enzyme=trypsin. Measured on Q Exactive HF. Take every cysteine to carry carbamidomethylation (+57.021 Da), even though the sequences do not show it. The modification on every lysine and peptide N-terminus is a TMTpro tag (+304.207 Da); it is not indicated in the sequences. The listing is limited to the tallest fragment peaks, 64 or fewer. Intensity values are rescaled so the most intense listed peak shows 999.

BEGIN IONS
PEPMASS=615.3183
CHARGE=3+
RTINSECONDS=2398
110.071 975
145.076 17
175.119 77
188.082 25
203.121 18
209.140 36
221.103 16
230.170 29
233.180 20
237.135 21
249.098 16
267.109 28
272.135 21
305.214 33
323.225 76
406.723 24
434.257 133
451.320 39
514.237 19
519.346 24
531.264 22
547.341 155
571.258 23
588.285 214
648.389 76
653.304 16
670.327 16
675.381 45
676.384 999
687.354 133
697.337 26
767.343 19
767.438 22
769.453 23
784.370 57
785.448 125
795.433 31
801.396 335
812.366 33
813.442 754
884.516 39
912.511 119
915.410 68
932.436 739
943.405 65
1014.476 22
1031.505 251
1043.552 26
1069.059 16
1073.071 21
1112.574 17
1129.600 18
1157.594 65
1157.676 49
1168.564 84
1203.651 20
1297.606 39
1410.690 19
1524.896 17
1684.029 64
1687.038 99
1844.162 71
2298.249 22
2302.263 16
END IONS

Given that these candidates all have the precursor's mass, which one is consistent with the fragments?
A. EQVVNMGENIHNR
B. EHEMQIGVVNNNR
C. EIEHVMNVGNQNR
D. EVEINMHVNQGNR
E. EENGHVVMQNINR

Final answer: C, EIEHVMNVGNQNR. The number of matched b and y ions is 3 for A, 3 for B, 17 for C, 6 for D and 3 for E.

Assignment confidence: very strong
Interpreted peaks: 110.07 Imm-H, 175.12 y1, 209.14 HV-CO internal, 237.14 HV internal, 249.10 EH-H2O internal, 267.11 EH internal, 272.14 y2-NH3, 305.21 tag ion, 434.26 b1, 514.24 y4-NH3, 519.35 a2, 531.26 y4, 547.34 b2, 571.26 y5-NH3, 588.29 y5, 648.39 a3, 670.33 y6-NH3, 676.38 b3, 687.35 y6, 697.34 y12-NH3++, 784.37 y7-NH3, 785.45 a4, 795.43 b4-H2O, 801.40 y7, 813.44 b4, 884.52 a5, 912.51 b5, 915.41 y8-NH3, 932.44 y8, 1014.48 y9-NH3, 1031.51 y9, 1043.55 b6, 1129.60 a7, 1157.59 b7, 1168.56 y10, 1297.61 y11, 1410.69 y12